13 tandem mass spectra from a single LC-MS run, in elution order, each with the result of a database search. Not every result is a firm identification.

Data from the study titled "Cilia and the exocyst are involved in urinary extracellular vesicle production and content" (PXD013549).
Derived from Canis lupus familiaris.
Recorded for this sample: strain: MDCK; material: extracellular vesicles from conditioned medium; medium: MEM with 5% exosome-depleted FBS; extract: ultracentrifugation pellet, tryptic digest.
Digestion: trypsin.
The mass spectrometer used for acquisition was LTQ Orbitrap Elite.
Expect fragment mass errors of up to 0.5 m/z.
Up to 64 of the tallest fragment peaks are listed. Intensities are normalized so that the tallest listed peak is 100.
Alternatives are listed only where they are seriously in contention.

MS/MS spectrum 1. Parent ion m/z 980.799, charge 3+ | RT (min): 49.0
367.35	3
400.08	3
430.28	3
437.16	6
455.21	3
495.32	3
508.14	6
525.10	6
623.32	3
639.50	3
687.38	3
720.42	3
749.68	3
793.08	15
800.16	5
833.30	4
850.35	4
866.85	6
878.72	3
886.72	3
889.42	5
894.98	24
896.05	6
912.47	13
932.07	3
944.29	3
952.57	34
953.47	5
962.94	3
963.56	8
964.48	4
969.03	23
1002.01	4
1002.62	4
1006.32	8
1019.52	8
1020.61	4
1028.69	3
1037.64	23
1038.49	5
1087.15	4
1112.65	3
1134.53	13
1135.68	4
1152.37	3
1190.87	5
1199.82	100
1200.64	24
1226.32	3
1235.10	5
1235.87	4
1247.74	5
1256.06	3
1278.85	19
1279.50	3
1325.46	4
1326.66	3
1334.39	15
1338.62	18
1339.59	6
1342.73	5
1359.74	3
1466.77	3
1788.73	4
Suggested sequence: QQQSAPQVAVN(+0.98)GHQQPEAEPQQEPEGK - 95%
Bonds covered: 14 of 26
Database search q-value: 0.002
Residues the ladder does not order: P6-Q7, V8-A9, G12-Q14, P16-E17, A18-E19, P20-Q21, Q22-E23, P24-K27
Fragment annotation: 430.28 y4 | 455.21 b4-NH3 | 623.32 b6-NH3 | 687.38 y6 | 793.08 b15-H2O^2+ | 894.98 y16^2+ | 912.47 y8 | 952.57 y17^2+ | 1002.01 y18^2+ | 1019.52 b10-H2O | 1037.64 b10 or y19^2+ | 1087.15 y20^2+ | 1112.65 y10 | 1134.53 b11-H2O | 1135.68 b11-H2O isotope | 1199.82 y22^2+ | 1235.10 y23^2+ | 1256.06 b23^2+ | 1278.85 y24^2+ | 1338.62 y12 | 1339.59 y12 isotope | 1342.73 y25^2+ | 1466.77 y13 | 1788.73 y16

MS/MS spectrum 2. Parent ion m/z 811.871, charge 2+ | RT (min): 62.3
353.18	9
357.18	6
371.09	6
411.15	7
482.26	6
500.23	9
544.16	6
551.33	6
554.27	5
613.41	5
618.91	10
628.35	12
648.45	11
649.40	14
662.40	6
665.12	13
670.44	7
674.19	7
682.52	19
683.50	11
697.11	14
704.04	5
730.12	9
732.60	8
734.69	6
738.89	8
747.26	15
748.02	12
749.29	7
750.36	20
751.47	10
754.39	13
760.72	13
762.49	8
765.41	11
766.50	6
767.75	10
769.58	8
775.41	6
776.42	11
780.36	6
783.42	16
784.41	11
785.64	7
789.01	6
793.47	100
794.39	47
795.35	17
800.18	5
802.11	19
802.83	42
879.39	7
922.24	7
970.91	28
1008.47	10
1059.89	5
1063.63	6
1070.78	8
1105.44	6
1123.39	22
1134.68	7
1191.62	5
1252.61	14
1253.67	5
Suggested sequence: EEQLDEEHLESHK - 99%
Bonds covered: 7 of 12
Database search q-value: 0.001
Termini: one end was not made by the enzyme
Residues the ladder does not order: E2-Q3, L4-D5, L9-E10, S11-K13
Fragment annotation: 353.18 y3-H2O | 371.09 y3 | 500.23 y4 or b4 | 613.41 y5 | 618.91 y10^2+ | 747.26 y12^2+ | 750.36 y6 | 751.47 y6 isotope | 802.83 p-H2O^2+ | 879.39 y7 | 1008.47 y8 | 1123.39 y9 or b9 | 1252.61 b10 | 1253.67 b10 isotope

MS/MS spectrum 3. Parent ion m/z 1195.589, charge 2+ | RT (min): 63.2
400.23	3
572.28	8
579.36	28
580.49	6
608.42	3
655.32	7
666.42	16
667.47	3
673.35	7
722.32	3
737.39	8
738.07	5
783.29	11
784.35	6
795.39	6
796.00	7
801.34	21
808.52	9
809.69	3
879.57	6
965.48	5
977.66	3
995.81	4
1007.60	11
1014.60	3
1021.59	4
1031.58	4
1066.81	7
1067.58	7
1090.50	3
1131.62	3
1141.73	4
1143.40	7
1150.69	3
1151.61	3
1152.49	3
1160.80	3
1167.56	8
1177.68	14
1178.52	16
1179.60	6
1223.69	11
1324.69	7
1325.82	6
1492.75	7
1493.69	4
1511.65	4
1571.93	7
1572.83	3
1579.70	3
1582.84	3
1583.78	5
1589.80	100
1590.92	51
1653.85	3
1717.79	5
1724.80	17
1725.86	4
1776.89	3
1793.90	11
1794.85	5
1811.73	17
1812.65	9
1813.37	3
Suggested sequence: (+57.02)-AEAAGDTQPPATSEGAAAASPPPLR - 85%
Bonds covered: 15 of 24
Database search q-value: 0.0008
Protein's organism: Canis lupus
Residues the ladder does not order: E2-A3, G5-D6, P10-A11, S13-E14, G15-A16, P21-R25
Fragment annotation: 400.23 b4 | 572.28 b6 | 579.36 y5 | 580.49 y5 isotope | 655.32 b7-H2O | 666.42 y6 | 667.47 y6 isotope | 673.35 b7 | 737.39 y7 | 783.29 b8-H2O | 795.39 y17^2+ | 801.34 b8 | 808.52 y8 | 809.69 y8 isotope | 879.57 y9 | 1007.60 y11 | 1031.58 y22^2+ | 1131.62 y24^2+ | 1167.56 b12 | 1223.69 y13 | 1324.69 y14 | 1325.82 y14 isotope | 1492.75 y16 | 1511.65 b16 | 1571.93 y17-H2O | 1582.84 b17 | 1589.80 y17 | 1590.92 y17 isotope | 1653.85 b18 | 1724.80 b19 | 1725.86 b19 isotope | 1793.90 b20-H2O | 1811.73 b20 | 1812.65 b20 isotope

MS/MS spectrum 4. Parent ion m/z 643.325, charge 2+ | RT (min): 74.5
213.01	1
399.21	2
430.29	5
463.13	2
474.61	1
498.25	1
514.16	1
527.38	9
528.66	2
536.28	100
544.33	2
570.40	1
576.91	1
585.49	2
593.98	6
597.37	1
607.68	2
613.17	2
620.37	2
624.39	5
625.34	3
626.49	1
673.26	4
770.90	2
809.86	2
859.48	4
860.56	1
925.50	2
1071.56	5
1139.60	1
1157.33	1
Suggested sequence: VDPDADERLQK - 99%
Bonds covered: 6 of 10
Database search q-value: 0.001
Termini: one end was not made by the enzyme
Residues the ladder does not order: P3-D4, R8-K11
Fragment annotation: 399.21 a4 | 430.29 y7^2+ | 498.25 b5 | 527.38 y4-NH3 or y9-H2O^2+ | 536.28 y9^2+ | 544.33 y4 | 593.98 y10^2+ | 673.26 y5 | 859.48 y7 | 860.56 y7 isotope | 1071.56 y9

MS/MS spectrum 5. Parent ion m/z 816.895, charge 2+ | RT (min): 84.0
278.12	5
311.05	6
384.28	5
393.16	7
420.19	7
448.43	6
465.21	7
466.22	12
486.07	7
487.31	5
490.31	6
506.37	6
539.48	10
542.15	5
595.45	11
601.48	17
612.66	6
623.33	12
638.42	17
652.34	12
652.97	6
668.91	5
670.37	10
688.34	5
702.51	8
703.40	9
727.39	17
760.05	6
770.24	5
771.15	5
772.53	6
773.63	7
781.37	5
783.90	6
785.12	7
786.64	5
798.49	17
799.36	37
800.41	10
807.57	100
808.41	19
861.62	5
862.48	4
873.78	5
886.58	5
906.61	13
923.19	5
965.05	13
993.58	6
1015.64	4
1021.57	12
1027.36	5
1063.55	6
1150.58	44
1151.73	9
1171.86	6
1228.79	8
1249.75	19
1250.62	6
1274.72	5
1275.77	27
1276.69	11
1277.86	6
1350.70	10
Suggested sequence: (+57.02)-GPATVEDVPSAFEEK - 80%
Fragment annotation: 384.28 b4 | 465.21 b5-H2O | 623.33 y5 | 727.39 b7 | 760.05 y14^2+ | 798.49 a8 | 807.57 y7 | 808.41 y7 isotope | 906.61 y8 | 1021.57 y9 | 1063.55 b11-H2O | 1150.58 y10 | 1151.73 y10 isotope | 1228.79 b12 | 1249.75 y11 | 1250.62 y11 isotope | 1350.70 y12

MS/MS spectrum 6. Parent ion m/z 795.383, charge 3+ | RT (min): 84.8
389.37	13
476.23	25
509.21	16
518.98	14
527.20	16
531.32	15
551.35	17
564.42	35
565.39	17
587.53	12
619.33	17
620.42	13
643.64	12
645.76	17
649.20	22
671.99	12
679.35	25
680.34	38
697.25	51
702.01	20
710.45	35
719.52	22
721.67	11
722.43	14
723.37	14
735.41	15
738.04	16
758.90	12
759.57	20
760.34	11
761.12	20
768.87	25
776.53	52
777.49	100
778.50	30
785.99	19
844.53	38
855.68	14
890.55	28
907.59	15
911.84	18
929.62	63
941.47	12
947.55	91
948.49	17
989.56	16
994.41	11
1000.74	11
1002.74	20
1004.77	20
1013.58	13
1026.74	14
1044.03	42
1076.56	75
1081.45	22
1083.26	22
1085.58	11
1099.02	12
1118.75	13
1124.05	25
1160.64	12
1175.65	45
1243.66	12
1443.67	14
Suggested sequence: HC(+57.02)NN(+0.98)GIPEASKVEGPAFTDAIR - 85% or HC(+57.02)N(+0.98)NGIPEASKVEGPAFTDAIR - 10%
Localization is not certain.
Bonds covered: 12 of 21
Protein's organism: Canis lupus
Residues the ladder does not order: N3-N4, G5-I6, P7-A9, P15-A16, F17-D19, A20-R22
Fragment annotation (best match): 509.21 b4-H2O | 527.20 b4 | 531.32 b15^3+ or y15^3+ | 679.35 b6-H2O | 697.25 b6 | 710.45 b13-H2O^2+ | 719.52 b13^2+ | 722.43 y6 | 844.53 y16^2+ | 890.55 y8 | 929.62 y18^2+ | 947.55 y9 | 948.49 y9 isotope | 994.41 b9 | 1013.58 b19^2+ | 1044.03 y20^2+ | 1076.56 y10 | 1081.45 b10 | 1124.05 y21^2+ | 1175.65 y11

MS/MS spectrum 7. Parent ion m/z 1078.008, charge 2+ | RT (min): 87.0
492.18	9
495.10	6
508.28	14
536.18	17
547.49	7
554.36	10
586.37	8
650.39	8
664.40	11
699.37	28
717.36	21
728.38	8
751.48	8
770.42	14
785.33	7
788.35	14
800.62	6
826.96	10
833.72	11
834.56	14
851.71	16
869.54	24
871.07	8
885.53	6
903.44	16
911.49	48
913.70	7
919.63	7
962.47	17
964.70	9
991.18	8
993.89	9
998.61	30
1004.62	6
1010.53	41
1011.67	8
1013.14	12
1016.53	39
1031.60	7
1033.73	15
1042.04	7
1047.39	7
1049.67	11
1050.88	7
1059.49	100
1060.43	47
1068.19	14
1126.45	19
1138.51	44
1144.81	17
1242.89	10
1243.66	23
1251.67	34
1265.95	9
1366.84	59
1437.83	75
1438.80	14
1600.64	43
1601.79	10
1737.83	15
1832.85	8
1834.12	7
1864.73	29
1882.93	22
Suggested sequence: ESSLHYADIQVC(+57.02)SYTQPR isolated at M+1 - 99%
Bonds covered: 12 of 17
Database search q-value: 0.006
Residues the ladder does not order: S2-L4, Y14-Q16, P17-R18
Fragment annotation: 536.18 b5-H2O | 554.36 b5 | 664.40 y5 | 699.37 b6-H2O | 717.36 b6 | 751.48 y6 | 770.42 b7-H2O | 788.35 b7 | 869.54 y14^2+ | 885.53 b8-H2O | 903.44 b8 | 911.49 y7 | 998.61 b9-H2O | 1010.53 y8 | 1011.67 y8 isotope | 1013.14 y17^2+ | 1016.53 b9 | 1138.51 y9 | 1243.66 b11 | 1251.67 y10 | 1366.84 y11 | 1437.83 y12 | 1438.80 y12 isotope | 1600.64 y13 | 1601.79 y13 isotope | 1737.83 y14 | 1832.85 y15-H2O | 1882.93 b16

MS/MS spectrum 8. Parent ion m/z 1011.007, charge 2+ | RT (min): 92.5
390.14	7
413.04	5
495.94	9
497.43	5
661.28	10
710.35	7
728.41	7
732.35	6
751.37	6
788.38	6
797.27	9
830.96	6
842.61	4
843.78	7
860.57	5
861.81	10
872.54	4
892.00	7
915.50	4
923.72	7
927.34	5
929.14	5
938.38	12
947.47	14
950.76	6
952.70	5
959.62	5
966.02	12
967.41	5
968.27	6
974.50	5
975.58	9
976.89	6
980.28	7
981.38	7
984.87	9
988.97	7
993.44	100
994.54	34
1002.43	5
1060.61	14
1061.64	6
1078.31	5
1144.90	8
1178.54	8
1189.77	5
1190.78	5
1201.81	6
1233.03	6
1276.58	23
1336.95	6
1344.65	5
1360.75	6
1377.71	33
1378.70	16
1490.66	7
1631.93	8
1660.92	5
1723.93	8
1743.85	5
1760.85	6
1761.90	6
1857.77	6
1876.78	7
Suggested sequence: (+57.02)-QLMTLTSELSQARDENK - 65%
Fragment annotation: 390.14 y3 | 661.28 y5 | 728.41 b6-NH3 | 732.35 y6 | 860.57 y7 | 861.81 y15^2+ | 938.38 b16^2+ | 947.47 y8 | 1060.61 y9 | 1061.64 y9 isotope | 1189.77 y10 | 1190.78 y10 isotope | 1276.58 y11 | 1377.71 y12 | 1378.70 y12 isotope | 1490.66 y13 | 1631.93 b14 | 1743.85 b15-NH3 | 1760.85 b15 | 1761.90 b15 isotope | 1857.77 b16-NH3

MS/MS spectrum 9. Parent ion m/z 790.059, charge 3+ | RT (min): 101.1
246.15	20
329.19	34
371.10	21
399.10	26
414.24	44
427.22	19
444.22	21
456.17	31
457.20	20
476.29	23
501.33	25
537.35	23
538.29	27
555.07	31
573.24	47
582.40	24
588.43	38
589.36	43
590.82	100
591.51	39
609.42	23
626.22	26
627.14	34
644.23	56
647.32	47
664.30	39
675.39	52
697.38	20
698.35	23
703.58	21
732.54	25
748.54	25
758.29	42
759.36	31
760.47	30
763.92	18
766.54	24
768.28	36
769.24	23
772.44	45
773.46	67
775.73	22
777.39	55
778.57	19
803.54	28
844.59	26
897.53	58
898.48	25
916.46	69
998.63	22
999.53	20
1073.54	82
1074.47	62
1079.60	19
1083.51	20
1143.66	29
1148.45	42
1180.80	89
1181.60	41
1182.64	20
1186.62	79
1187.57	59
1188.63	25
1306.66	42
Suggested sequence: RVDSAEWGGDLPSVEAQLGSHR isolated at M+2 - 99%
Bonds covered: 8 of 21
Protein's organism: Canis lupus
Residues the ladder does not order: R1-D3, S4-W7, G8-D10, S13-V14, E15-A16, Q17-L18, G19-R22
Fragment annotation: 456.17 y4 | 501.33 a5 | 537.35 b10^2+ | 590.82 y11^2+ | 647.32 y12^2+ | 697.38 y6 | 844.59 b7 | 897.53 y8 | 898.48 y8 isotope | 998.63 y19^2+ | 1073.54 b10 | 1074.47 b10 isotope | 1083.51 y10 | 1180.80 y11 | 1181.60 y11 isotope | 1186.62 b11 | 1187.57 b11 isotope

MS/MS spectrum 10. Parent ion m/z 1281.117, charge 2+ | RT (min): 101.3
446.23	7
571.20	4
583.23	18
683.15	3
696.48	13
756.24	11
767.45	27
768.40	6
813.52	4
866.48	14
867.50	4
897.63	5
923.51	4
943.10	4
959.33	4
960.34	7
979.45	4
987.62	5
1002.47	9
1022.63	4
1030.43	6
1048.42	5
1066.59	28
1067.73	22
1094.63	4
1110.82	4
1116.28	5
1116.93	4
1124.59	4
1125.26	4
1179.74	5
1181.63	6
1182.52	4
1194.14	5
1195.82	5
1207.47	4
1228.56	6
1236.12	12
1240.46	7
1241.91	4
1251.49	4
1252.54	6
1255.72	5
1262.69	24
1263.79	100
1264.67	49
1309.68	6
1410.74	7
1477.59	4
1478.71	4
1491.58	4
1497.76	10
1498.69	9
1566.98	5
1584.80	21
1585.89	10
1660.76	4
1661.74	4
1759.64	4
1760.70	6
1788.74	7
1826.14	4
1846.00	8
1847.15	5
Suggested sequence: (+57.02)-QQNC(+57.02)QGGFSSTQDTVVALHALSR - 60%
Fragment annotation: 446.23 y4 | 571.20 b4-NH3 | 583.23 y5 | 696.48 y6 | 756.24 b6-NH3 | 767.45 y7 | 768.40 y7 isotope | 866.48 y8 | 867.50 y8 isotope | 923.51 y18^2+ | 959.33 b8-H2O | 960.34 b8-NH3 | 987.62 y19^2+ | 1066.59 y10 | 1067.73 y10 isotope | 1124.59 y21^2+ | 1181.63 y11 | 1182.52 y11 isotope | 1252.54 b11 | 1309.68 y12 | 1410.74 y13 | 1477.59 b13-H2O | 1478.71 b13-H2O isotope | 1497.76 y14 | 1498.69 y14 isotope | 1584.80 y15 | 1585.89 y15 isotope | 1846.00 y18 | 1847.15 y18 isotope

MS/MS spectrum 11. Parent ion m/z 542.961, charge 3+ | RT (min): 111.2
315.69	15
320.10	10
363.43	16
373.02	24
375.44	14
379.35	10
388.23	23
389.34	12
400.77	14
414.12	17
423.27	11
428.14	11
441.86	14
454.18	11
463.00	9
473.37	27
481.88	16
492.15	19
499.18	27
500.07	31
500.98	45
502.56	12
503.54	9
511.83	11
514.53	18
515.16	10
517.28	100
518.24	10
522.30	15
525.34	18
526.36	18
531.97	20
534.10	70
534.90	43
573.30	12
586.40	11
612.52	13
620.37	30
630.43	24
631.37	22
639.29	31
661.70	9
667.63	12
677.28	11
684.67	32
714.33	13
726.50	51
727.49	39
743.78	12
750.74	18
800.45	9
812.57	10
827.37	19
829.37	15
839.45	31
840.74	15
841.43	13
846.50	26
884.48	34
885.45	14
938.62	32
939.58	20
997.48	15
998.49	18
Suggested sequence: (+57.02)-HQVEYLGLLENVR - 65% or H(+57.02)QVEYLGLLENVR - 5%
Localization is not certain.
Fragment annotation (best match): 315.69 y5^2+ | 388.23 y3 | 400.77 y7^2+ | 414.12 b6^2+ | 499.18 b8^2+ or y4-H2O | 517.28 y4 | 518.24 y4 isotope | 620.37 b10^2+ | 630.43 y5 | 677.28 b11^2+ | 714.33 b5 | 800.45 y7 | 827.37 b6 | 884.48 b7 | 885.45 b7 isotope | 997.48 b8

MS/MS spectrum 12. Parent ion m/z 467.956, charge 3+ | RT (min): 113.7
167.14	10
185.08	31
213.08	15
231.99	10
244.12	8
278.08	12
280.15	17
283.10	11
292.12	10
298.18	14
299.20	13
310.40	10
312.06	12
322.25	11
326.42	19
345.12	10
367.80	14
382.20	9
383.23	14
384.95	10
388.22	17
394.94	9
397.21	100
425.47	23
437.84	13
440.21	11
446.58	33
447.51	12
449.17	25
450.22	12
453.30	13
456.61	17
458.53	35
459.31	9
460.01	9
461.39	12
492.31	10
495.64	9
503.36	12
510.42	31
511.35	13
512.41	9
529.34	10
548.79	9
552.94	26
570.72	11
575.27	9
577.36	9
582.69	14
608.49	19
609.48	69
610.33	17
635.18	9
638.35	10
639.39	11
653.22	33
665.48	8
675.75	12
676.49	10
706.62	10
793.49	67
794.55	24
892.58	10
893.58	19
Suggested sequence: PSLVLVPLHTTPK - 99%
Bonds covered: 9 of 12
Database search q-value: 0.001
Protein's organism: Canis lupus
Termini: one end was not made by the enzyme
Residues the ladder does not order: L8-T10, P12-K13
Fragment annotation: 167.14 b2-H2O | 185.08 b2 | 244.12 y2 | 280.15 b3-H2O | 298.18 b3 | 345.12 y3 | 397.21 b4 or y7^2+ | 446.58 y8^2+ or y4 | 492.31 b5-H2O | 503.36 y9^2+ | 510.42 b5 | 511.35 b5 isotope | 529.34 b10^2+ | 552.94 y10^2+ | 609.48 y11^2+ or b6 | 653.22 y12^2+ | 706.62 b7 | 793.49 y7 | 794.55 y7 isotope | 892.58 y8

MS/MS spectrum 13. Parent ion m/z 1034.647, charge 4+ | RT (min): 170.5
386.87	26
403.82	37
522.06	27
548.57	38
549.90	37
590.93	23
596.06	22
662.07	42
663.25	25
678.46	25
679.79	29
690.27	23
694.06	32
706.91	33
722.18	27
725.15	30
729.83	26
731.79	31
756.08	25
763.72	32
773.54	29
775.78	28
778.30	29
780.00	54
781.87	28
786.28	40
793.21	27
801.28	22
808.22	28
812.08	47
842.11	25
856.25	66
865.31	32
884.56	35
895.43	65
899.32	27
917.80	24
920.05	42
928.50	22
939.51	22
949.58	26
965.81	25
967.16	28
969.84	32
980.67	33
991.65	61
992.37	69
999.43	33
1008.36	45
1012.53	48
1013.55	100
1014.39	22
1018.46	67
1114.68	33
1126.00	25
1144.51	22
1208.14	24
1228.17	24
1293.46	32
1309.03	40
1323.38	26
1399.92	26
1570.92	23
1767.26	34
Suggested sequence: not identified